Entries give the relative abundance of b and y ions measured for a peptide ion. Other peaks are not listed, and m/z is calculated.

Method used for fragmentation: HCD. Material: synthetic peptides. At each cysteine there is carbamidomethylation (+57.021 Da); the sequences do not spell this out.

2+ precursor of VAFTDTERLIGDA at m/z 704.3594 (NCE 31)
#1 171.113;790 b2
#2 205.082;230 y2
#3 262.103;230 y3
#4 318.181;210 b3
#5 375.187;150 y4
#6 419.229;110 b4
#7 460.727;180 b8(2+)
#8 517.269;110 b9(2+)
#9 534.256;50 b5
#10 644.373;160 y6
#11 773.415;170 y7
#12 874.463;470 y8
#13 920.447;150 b8
#14 989.490;750 y9
#15 1033.531;440 b9
#16 1090.537;1000 y10
#17 1146.615;320 b10
#18 1203.637;70 b11
#19 1237.606;650 y11
#20 1308.643;230 y12

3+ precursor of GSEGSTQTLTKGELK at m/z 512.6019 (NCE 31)
#1 145.061;460 b2
#2 147.113;270 y1
#3 260.197;240 y2
#4 274.103;150 b3
#5 331.125;30 b4
#6 338.205;20 y6(2+)
#7 389.239;20 y3
#8 394.747;30 y7(2+)
#9 445.271;90 y8(2+)
#10 446.261;130 y4
#11 509.301;120 y9(2+)
#12 559.824;240 y10(2+)
#13 574.356;80 y5
#14 603.340;210 y11(2+)
#15 631.851;1000 y12(2+)
#16 675.404;180 y6
#17 696.372;390 y13(2+)
#18 788.488;120 y7
#19 889.535;210 y8
#20 1017.594;40 y9
#21 1118.642;20 y10

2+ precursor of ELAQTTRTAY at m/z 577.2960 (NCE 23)
#1 182.081;470 y1
#2 243.134;440 b2
#3 253.118;200 y2
#4 314.171;150 b3
#5 354.166;90 y3
#6 400.717;20 b7(2+)
#7 420.714;170 y7(2+)
#8 442.230;260 b4
#9 451.241;150 b8(2+)
#10 456.233;290 y8(2+)
#11 486.759;260 b9(2+)
#12 510.267;170 y4
#13 512.775;60 y9(2+)
#14 543.277;60 b5
#15 611.315;430 y5
#16 644.325;10 b6
#17 712.362;1000 y6
#18 800.426;110 b7
#19 840.421;500 y7
#20 901.474;120 b8
#21 911.458;770 y8
#22 972.511;210 b9
#23 1024.542;10 y9

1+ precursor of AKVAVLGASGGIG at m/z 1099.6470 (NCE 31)
#1 200.139;300 b2
#2 370.245;880 b4
#3 469.313;920 b5
#4 518.257;270 y7
#5 582.397;1000 b6
#6 631.341;550 y8
#7 639.419;560 b7
#8 710.456;980 b8
#9 730.409;260 y9
#10 797.488;350 b9
#11 854.509;370 b10
#12 911.531;640 b11
#13 1024.615;870 b12